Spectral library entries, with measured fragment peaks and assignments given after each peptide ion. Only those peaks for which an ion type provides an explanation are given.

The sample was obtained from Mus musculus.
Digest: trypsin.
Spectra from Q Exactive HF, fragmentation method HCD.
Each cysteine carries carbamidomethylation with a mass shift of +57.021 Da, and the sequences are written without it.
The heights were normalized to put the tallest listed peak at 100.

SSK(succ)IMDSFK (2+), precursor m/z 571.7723
120.08(80) "Imm-F"
129.10(100) "y1-H2O"
130.09(27) "y1-NH3"
147.08(50) "a2"
147.11(51) "y1"
175.07(28) "b2"
294.18(22) "y2"
334.11(10) "internal-MDS"
381.21(40) "y3"
385.17(55) "b3-H2O"
403.18(34) "b3"
484.74(9) "y7²⁺"
496.24(32) "y4"
627.28(74) "y5"
740.36(79) "y6"
968.48(17) "y7"
Match probability: 0.99

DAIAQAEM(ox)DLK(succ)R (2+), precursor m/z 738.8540
101.07(14) "Imm-Q"
157.11(17) "y1-H2O"
159.08(26) "a2"
175.12(83) "y1"
187.07(56) "b2"
271.14(10) "internal-AQA"
272.16(18) "a3"
300.16(100) "b3"
371.19(24) "b4"
385.22(23) "y2-H2O"
403.23(9) "y2"
516.31(16) "y3"
631.35(9) "y4"
778.38(12) "y5"
843.42(16) "y6-CH4SO"
907.43(9) "y6"
914.46(22) "y7-CH4SO"
978.46(18) "y7"
1113.55(9) "y9-CH4SO"
1114.54(10) "y9-CH4SO+i"
1177.57(9) "y9"
Match probability: 0.99